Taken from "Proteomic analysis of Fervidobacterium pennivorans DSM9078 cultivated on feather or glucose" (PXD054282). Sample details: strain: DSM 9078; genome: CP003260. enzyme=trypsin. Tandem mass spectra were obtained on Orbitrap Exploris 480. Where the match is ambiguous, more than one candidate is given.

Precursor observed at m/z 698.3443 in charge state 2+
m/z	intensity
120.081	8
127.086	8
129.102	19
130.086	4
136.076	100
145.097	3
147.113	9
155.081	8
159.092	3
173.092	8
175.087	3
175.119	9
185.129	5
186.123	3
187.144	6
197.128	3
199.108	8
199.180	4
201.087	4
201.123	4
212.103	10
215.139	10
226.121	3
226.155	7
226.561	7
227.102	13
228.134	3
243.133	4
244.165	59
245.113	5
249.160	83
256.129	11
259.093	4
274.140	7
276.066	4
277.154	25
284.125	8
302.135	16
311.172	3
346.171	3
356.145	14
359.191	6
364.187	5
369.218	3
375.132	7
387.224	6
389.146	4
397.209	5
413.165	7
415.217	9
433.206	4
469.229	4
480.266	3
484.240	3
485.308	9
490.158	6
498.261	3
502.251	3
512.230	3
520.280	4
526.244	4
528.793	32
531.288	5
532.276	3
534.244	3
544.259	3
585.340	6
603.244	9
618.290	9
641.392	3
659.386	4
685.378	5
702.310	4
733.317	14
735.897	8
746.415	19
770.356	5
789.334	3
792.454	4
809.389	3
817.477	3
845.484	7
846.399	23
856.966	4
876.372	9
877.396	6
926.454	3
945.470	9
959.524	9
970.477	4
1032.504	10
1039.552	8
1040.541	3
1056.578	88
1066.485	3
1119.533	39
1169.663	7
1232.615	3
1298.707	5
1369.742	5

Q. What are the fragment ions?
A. {"136.08": "immonium Y", "249.16": "a2", "244.17": "y2", "1119.53": "y10", "277.15": "b2", "846.40": "y7", "129.10": "y1-H2O", "733.32": "y6", "256.13": "int SSV-H2O", "1032.50": "y9", "147.11": "y1", "415.22": "int SVLD", "618.29": "y5", "945.47": "y8", "274.14": "int SSV", "375.13": "int DC(+57.02)V", "226.16": "y2-H2O", "387.22": "int LSSV", "359.19": "y3", "490.16": "int DC(+57.02)VD", "364.19": "b3", "201.12": "int LS", "433.21": "b4-H2O", "389.15": "int LDC(+57.02)", "130.09": "y1-NH3", "276.07": "int DC(+57.02)", "532.28": "b5-H2O", "1232.62": "y11", "346.17": "b3-H2O"}

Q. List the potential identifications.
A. YLSSVLDC(+57.02)VDPK
Match probability: 99%
Runners-up: none close

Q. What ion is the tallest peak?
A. What appears at m/z 136.076 is immonium Y, namely the immonium ion of tyrosine.

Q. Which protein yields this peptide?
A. Glucose-6-phosphate isomerase (pgi, H9UDI4), residues 118 to 129.